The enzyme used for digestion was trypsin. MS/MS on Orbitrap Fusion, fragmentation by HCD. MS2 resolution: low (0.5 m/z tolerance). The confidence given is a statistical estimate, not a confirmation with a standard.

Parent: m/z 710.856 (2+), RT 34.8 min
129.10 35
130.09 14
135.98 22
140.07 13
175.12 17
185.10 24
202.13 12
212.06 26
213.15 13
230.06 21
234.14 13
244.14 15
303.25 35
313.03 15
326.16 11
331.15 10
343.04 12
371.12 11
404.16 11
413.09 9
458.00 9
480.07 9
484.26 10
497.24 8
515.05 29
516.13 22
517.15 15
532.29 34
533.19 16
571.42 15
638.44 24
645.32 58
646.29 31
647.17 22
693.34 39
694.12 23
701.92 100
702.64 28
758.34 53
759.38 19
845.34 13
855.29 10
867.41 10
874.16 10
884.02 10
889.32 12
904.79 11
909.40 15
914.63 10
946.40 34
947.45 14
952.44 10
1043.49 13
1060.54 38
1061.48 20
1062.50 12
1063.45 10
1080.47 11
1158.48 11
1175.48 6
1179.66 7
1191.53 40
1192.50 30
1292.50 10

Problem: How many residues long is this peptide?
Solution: Residues: 12.

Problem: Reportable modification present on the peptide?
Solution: Negative.

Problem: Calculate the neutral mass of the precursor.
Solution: 1419.697 Da, obtained as 2 × (m/z − 1.00728).

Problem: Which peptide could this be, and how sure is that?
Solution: QTMNGMLLNDRK (confident, 99%)

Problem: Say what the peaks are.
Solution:
* 129.10 = y1-H2O
* 202.13 = a2
* 212.06 = b2-H2O
* 230.06 = b2
* 303.25 = y2
* 343.04 = b3-H2O
* 515.05 = b5-NH3
* 532.29 = y4
* 533.19 = y4 13C
* 645.32 = y5
* 646.29 = y5 13C
* 701.92 = p-H2O++
* 758.34 = y6
* 759.38 = y6 13C
* 889.32 = b8 or y7
* 946.40 = y8
* 947.45 = y8 13C
* 1043.49 = y9-NH3
* 1060.54 = y9
* 1061.48 = y9 13C
* 1191.53 = y10
* 1192.50 = y10 13C
* 1292.50 = y11

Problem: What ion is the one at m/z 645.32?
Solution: The m/z 645.32 peak is y5, meaning the last 5 residues (LNDRK), charge 1+.

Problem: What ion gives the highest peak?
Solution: The identity of the m/z 701.92 peak is p-H2O++: the whole peptide after loss of water.